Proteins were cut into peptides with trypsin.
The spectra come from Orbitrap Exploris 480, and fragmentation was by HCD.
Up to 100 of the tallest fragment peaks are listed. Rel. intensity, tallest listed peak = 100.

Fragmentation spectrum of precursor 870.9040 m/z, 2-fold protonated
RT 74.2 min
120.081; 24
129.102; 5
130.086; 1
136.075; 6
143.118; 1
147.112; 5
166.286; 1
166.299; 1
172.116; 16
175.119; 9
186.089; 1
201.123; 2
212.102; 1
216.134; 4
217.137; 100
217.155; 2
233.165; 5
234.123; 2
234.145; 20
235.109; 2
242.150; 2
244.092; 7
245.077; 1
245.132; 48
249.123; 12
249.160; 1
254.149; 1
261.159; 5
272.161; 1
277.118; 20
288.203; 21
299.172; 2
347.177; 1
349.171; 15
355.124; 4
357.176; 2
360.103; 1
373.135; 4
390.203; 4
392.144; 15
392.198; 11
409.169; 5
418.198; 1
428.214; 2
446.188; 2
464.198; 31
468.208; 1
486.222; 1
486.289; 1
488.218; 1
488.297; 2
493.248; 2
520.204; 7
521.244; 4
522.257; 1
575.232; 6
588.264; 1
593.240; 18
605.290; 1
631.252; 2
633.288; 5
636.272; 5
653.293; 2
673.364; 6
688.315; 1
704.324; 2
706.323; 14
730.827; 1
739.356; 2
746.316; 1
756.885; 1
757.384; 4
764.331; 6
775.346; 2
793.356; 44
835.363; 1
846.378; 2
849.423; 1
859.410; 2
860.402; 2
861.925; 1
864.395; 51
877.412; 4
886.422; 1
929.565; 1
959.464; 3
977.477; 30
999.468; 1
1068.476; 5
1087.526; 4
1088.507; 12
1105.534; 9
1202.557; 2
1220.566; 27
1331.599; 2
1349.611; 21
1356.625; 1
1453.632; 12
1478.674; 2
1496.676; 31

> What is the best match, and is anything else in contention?
MIFEDQLASLEN(deam)DSK
Reliability: 99%

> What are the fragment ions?
120.081 → F immonium
129.102 → y1-H2O+
130.086 → y1-NH3+
147.112 → y1+
201.123 → internal-SL
216.134 → y2-H2O+
217.137 → a2+
233.165 → internal-IF-CO
234.145 → y2+
242.150 → internal-QL
244.092 → internal-DQ
245.077 → internal-ED
245.132 → b2+
249.123 → internal-FE-CO
254.149 → internal-LAS-H2O
261.159 → internal-IF
272.161 → internal-LAS
277.118 → internal-FE
349.171 → y3+
355.124 → internal-EDQ-H2O
357.176 → internal-DQL
360.103 → internal-EN(deam)D
373.135 → internal-EDQ
390.203 → internal-IFE
392.144 → internal-FED
392.198 → b3+
428.214 → internal-DQLA
446.188 → y4-H2O+
464.198 → y4+
486.222 → internal-EDQL
493.248 → a4+
520.204 → internal-FEDQ
521.244 → b4+
575.232 → y5-H2O+
593.240 → y5+
636.272 → b5+
688.315 → y6-H2O+
706.323 → y6+
746.316 → b6-H2O+
764.331 → b6+
775.346 → y7-H2O+
793.356 → y7+
846.378 → y8-H2O+
849.423 → a7+
859.410 → b7-H2O+
864.395 → y8+
877.412 → b7+
959.464 → y9-H2O+
977.477 → y9+
1087.526 → y10-H2O+
1088.507 → y10-NH3+
1105.534 → y10+
1202.557 → y11-H2O+
1220.566 → y11+
1331.599 → y12-H2O+
1349.611 → y12+
1478.674 → y13-H2O+
1496.676 → y13+

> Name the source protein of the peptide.
Multifunctional fusion protein (cysC, A1BAB6), residues 58 to 72.